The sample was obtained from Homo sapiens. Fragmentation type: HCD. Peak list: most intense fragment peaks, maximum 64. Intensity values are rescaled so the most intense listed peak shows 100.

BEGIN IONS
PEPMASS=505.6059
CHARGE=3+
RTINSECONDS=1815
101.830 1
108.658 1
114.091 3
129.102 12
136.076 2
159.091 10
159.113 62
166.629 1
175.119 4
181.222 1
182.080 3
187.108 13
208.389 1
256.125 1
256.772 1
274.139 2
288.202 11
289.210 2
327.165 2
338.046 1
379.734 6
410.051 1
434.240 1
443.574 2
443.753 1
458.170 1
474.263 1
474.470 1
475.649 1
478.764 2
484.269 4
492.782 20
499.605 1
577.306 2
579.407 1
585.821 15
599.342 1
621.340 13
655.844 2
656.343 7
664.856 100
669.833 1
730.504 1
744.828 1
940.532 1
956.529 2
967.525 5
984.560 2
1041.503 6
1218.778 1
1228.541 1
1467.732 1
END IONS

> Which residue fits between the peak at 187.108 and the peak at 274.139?
A difference of 87.031 is observed; it matches serine (S), residue mass 87.032.

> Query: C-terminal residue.
R, arginine.

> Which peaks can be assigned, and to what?
imm. W (159.091), a2+ (159.113), y1+ (175.119), b2+ (187.108), b3+ (274.139), y2+ (288.202), b4-H2O+ (327.165), y6++ (379.734), y11+++ (443.574), y4+ (474.263), y8-NH3++ (484.269), y8++ (492.782), prec-H2O+++ (499.605), y9-NH3++ (577.306), y9++ (585.821), y10++ (621.340), y11-NH3++ (656.343), y11++ (664.856), y8-NH3+ (967.525), y8+ (984.560)

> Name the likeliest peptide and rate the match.
1) SVSAWPEKRGEIR 0.99